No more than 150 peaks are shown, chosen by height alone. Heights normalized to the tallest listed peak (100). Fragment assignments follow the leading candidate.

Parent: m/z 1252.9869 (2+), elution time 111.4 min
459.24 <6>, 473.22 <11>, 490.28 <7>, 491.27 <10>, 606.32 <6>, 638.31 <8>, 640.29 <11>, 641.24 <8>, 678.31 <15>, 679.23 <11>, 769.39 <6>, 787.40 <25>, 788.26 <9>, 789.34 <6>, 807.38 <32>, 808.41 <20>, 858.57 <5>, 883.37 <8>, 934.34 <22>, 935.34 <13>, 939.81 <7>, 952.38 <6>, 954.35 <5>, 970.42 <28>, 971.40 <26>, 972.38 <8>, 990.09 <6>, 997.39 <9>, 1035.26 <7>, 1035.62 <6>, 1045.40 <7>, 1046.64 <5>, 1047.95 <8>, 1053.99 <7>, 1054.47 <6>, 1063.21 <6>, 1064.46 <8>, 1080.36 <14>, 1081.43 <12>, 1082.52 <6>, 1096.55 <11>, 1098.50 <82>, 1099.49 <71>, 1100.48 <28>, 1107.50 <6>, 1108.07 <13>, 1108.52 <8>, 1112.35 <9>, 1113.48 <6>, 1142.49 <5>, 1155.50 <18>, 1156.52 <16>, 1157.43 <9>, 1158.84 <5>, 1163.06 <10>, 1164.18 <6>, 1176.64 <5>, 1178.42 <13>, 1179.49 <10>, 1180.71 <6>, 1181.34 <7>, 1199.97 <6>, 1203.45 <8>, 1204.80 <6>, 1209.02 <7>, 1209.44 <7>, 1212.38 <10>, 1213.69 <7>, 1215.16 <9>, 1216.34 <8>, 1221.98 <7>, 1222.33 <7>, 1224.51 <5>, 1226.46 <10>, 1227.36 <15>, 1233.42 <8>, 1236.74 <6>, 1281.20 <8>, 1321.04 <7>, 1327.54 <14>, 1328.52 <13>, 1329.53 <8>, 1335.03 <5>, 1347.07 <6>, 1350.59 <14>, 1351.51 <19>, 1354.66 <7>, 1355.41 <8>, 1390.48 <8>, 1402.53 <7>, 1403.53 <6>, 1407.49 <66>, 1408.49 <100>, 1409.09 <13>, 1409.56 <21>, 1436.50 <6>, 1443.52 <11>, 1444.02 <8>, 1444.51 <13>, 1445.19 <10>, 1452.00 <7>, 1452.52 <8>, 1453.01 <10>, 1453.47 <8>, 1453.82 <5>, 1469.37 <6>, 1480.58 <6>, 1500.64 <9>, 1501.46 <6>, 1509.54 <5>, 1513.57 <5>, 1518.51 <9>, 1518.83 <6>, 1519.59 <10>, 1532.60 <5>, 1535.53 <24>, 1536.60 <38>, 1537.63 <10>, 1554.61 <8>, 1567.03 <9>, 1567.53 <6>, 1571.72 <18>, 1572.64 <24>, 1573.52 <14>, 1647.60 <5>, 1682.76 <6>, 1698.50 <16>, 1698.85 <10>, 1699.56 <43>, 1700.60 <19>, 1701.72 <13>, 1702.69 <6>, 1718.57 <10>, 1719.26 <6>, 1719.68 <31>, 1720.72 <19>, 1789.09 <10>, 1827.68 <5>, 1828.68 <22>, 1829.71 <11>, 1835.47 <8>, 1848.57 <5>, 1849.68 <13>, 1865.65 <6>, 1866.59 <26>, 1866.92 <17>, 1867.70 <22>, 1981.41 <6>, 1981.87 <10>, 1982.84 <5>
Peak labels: 640.29 y5, 787.40 y6, 934.34 y7, 1178.42 y9, 1350.59 y11, 1407.49 y12, 1535.53 y13, 1698.50 y14, 1827.68 y15, 490.28 b4, 678.31 b6, 807.38 b7, 970.42 b8, 1098.50 b9, 1155.50 b10, 1212.38 b11, 1327.54 b12, 1571.72 b14, 1718.57 b15, 1865.65 b16, 769.39 y6-H2O, 1045.40 y8-H2O, 1518.51 y13-NH3, 473.22 b4-NH3, 952.38 b8-H2O, 1080.36 b9-H2O, 1554.61 b14-NH3, 788.26 y6 isotope, 808.41 b7 isotope, 935.34 y7 isotope, 1099.49 b9 isotope, 1156.52 b10 isotope, 1179.49 y9 isotope, 1328.52 b12 isotope
Peptide candidates:
- VDFQGMEYQGGDDEFFDLDDY [high]
Mods: none; Elemental formula: C111H145N23O42S; Error: -1.8 ppm; Matched intensity: 35%; Bond coverage: 11 of 20; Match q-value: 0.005; Protein: Eukaryotic peptide chain release factor subunit 1 (ETF1, P62495); Position in protein: 417-437; Measured neutral mass: 2503.959 Da

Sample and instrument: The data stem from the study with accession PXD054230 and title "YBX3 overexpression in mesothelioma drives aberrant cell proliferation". The sample was sourced from Homo sapiens. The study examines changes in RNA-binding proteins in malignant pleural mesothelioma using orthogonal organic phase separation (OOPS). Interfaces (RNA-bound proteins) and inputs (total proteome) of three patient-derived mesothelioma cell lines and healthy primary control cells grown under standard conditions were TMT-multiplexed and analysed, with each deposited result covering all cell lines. The sample: material: cultured cells; mixed conditions: mesothelioma patient-derived cell lines 7T, 8T, 13T and healthy primary control cells. Proteins were subjected to digestion with trypsin. Tandem mass spectra were obtained on Orbitrap Fusion Lumos by means of CID fragmentation. Expect fragment mass errors of up to 0.5 m/z.